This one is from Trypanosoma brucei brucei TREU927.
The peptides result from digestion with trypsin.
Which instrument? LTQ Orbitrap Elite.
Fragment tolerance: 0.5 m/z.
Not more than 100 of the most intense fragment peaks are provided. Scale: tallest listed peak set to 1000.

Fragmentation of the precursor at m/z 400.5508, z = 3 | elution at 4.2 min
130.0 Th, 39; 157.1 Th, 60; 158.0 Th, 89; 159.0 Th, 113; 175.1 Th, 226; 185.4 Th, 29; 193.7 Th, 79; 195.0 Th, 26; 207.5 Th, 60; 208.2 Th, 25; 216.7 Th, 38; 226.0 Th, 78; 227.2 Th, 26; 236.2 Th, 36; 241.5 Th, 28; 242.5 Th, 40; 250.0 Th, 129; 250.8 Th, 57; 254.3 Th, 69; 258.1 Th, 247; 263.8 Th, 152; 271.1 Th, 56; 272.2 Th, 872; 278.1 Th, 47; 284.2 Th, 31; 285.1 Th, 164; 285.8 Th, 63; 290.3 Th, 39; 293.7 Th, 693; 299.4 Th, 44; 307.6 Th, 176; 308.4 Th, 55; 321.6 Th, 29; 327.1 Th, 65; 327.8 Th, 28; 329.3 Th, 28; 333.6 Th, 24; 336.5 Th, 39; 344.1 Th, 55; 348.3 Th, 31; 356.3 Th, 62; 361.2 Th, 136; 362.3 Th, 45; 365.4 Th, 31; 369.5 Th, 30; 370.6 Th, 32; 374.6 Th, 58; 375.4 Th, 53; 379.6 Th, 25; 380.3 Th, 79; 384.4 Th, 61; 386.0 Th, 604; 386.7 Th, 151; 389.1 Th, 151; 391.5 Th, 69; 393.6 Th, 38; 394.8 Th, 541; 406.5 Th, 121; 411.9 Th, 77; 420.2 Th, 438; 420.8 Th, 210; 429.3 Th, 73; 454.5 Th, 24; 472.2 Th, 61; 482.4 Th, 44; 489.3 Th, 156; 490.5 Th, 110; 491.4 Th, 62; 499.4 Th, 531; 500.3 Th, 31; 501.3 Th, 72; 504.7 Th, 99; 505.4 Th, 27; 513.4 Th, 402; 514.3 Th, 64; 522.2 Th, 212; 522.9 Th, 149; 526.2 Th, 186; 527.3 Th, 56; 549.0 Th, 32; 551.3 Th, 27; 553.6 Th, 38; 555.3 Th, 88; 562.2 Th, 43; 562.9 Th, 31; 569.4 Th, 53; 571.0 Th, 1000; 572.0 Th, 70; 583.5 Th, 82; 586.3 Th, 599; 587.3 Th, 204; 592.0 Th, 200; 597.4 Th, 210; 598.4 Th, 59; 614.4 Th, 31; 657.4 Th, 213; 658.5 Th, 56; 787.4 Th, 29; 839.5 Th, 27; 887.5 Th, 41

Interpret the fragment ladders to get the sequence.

Precursor (3+) at m/z 400.5508: neutral mass 1198.631 Da.

For the y series, read from the C-terminus and start from water plus a proton (19.018):
y1 175.1: +156.1 = R
y2 361.2: +186.1 = W
y3 489.3: +128.1 = K/Q
y4 586.3: +97.0 = P
y5 657.4: +71.1 = A
y7 887.5: +230.1 = a gap, perhaps D + D, or E + T, or M + V
From the last y ion to the whole peptide (MH+): 312.1 = tentatively R + R

b-ion series, N-terminus onward, starting at 1.007 (a proton):
b ion 614.4: +613.4 = a stretch that the mass alone does not identify
b ion 839.5: +225.1 = a gap, perhaps K/Q + P
Gap from the last b ion to MH+ - H2O: 342.1 = a gap, perhaps R + W

Partial sequence: <312.1><230.1>AP(K/Q)WR.

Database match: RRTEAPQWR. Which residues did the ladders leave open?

RR weighs 312.202, for the gap of 312.1.
TE weighs 230.090, for the gap of 230.1.
Calculated mass 1198.632 Da; observed 1198.631 Da.

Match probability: 99%
Fragment matches:
ion	m/z
y1	175.1
y2	361.2
y3	489.3
y4	586.3
y4(2+)	293.7
y5	657.4
y7	887.5
y8(2+)	522.2
b4(2+)	272.2
b5	614.4
b5(2+)	307.6
b7	839.5
b7(2+)	420.2
b8(2+)	513.4
parent-H2O(3+)	394.8
imm W	159.0
y2 13C	362.3
y4 13C	587.3
y5 13C	658.5